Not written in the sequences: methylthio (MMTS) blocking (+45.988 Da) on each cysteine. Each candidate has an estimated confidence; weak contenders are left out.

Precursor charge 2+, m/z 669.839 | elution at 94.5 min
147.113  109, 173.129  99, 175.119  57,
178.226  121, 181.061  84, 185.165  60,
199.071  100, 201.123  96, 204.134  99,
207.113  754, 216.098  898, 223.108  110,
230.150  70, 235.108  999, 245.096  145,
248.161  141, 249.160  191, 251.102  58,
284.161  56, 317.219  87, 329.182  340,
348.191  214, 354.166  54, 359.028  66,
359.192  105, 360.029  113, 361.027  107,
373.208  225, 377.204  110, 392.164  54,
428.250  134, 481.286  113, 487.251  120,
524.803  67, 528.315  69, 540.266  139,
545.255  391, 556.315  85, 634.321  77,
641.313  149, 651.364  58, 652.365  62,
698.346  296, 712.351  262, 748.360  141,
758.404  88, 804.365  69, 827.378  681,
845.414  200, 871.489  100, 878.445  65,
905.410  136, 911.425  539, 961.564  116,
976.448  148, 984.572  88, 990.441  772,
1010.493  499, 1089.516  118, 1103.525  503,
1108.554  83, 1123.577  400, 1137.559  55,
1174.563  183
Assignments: 147.113 is y1; 199.071 is b2-NH3; 216.098 is b2; 329.182 is b3; 373.208 is y3; 428.250 is b4; 487.251 is y4; 634.321 is y5; 748.360 is y6; 911.425 is y7; 1010.493 is y8; 1123.577 is y9; 1174.563 is b10-H2O
Possible identities:
1. SQIVYNFNPEK, probability 0.99
Modified residues: none
Elemental formula: C61H91N15O19
Intensity explained: 30%
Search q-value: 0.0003
Protein match: Probable helicase senataxin (Setx, A2AKX3)
Species: Mus musculus

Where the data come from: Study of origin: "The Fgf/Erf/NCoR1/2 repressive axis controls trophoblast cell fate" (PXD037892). Species: Mus musculus. Experimental condition: strain: TSGFP trophoblast stem cell line; material: trophoblast stem cells; genotype: Tbl1x-3xFlag overexpression; treatment: PD0325901; dose: 3 µM; extract: anti-FLAG co-immunoprecipitation of nuclear extract, on-bead digest; method: Orbitrap Fusion Lumos. Enzyme: trypsin. The spectra were recorded with HCD fragmentation.